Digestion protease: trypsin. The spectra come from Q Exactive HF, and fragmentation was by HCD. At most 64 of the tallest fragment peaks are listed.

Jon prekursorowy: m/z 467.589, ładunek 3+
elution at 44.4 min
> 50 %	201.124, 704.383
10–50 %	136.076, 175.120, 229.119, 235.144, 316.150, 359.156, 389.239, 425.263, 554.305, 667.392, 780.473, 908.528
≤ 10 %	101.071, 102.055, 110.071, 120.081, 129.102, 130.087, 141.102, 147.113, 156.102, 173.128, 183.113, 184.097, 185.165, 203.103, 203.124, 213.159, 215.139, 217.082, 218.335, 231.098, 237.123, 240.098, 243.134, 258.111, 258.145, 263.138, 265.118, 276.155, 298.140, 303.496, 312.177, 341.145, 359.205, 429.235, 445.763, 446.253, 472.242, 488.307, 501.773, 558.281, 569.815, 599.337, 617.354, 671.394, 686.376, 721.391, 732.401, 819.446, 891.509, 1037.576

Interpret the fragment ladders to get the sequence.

The uncharged mass of the precursor at m/z 467.589 (3+) is 1399.745 Da.

y series, reading in from the C-terminus, initial value water plus a proton (19.018):
y1 175.120: +156.102 = R
y2 312.177: +137.057 = H
y3 425.263: +113.086 = L/I
y4 554.305: +129.042 = E
y5 667.392: +113.087 = L/I
y6 780.473: +113.081 = L/I
y7 908.528: +128.055 = Q
y8 1037.576: +129.048 = E
Intact peptide (MH+) less the final y ion: 363.18 = residues left unassigned

The steps fix [363.18]EQLLELHR, where a mass stands for residues that they leave open. Each L may be isoleucine.

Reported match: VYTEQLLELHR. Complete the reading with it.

Gap 363.18 -> VYT (363.179)
Total: 1399.746 Da calculated, 1399.745 Da from the precursor.

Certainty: confident
Peak annotations:
ion	m/z
immonium Q	101.071
immonium E	102.055
immonium H	110.071
immonium Y	136.076
y(1)	175.120
a(2)	235.144
b(2)	263.138
y(2)	312.177
int TEQ-18	341.145
int TEQ	359.156
y(3)	425.263
y(7)-18(2+)	445.763
y(7)-17(2+)	446.253
int TEQL	472.242
y(4)	554.305
y(9)(2+)	569.815
y(5)	667.392
y(6)	780.473
y(7)-17	891.509
y(7)	908.528
y(8)	1037.576
Probably co-isolated: DLSEVLEK (2+), giving y(1) 147.113, b(2) 229.119, y(2) 276.155, b(3) 316.150, y(3) 389.239, y(4) 488.307, y(5) 617.354, y(6) 704.383